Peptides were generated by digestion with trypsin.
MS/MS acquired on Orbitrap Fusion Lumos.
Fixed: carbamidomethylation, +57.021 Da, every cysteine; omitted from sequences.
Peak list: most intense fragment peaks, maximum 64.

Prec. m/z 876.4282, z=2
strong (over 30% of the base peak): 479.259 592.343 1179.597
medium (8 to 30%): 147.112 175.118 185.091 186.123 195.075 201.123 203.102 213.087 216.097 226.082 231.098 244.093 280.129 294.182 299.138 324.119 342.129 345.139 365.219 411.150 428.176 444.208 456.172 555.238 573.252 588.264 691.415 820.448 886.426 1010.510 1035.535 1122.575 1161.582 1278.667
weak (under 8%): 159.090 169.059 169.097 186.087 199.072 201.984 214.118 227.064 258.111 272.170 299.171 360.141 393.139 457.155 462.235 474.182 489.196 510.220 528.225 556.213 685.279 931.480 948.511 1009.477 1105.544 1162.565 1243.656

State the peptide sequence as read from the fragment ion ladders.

The neutral mass is 1750.842 Da for the 2+ precursor at m/z 876.4282.

y series from the C-terminal end, starting value H2O + H+ (19.018):
y1 147.112: +128.094 = K
y2 294.182: +147.070 = F
y3 365.219: +71.037 = A
y4 479.259: +114.040 = N
y5 592.343: +113.084 = L/I
y6 691.415: +99.072 = V
y7 820.448: +129.033 = E
y8 948.511: +128.063 = Q
y9 1035.535: +87.024 = S
y10 1122.575: +87.040 = S
y11 1179.597: +57.022 = G
y12 1278.667: +99.070 = V
From the end of the y ladder to the whole peptide (MH+): 473.18 = a gap of unknown composition

Reading from the N-terminal end, the b series starts at a proton (1.007):
b2 231.098: +230.091 = a gap that fits E + T, or M + V (order open)
b3 360.141: +129.043 = E
b4 474.182: +114.041 = N
b5 573.252: +99.070 = V

The steps fix <230.091>ENVGSSQEVLNAFK, where a mass stands for residues that they leave open. Mass does not tell L from I, so L stands for either.

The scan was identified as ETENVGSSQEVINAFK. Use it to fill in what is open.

ET accounts for the 230.091 gap (calc. 230.090).
Total: 1750.837 Da calculated, 1750.842 Da from the precursor.

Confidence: near certain
Ions assigned:
- 1179.60: y11
- 479.26: y4
- 592.34: y5
- 244.09: internal-EN
- 213.09: b2-H2O
- 1122.58: y10
- 555.24: b5-H2O
- 147.11: y1
- 294.18: y2
- 226.08: internal-EN-H2O
- 342.13: b3-H2O
- 456.17: b4-H2O
- 1035.54: y9
- 1278.67: y12
- 691.42: y6
- 186.12: internal-NV-CO
- 444.21: internal-TENV
- 231.10: b2
- 365.22: y3
- 820.45: y7
- 345.14: internal-TEN
- 203.10: a2
- 1161.58: y11-H2O
- 573.25: b5
- 216.10: internal-SQ
- 474.18: b4
- 931.48: y8-NH3
- 948.51: y8
- 1162.57: y11-NH3
- 462.24: y4-NH3
- 360.14: b3
- 186.09: internal-NA
- 299.17: internal-INA
- 1105.54: y10-NH3
- 457.16: b4-NH3
- 214.12: internal-NV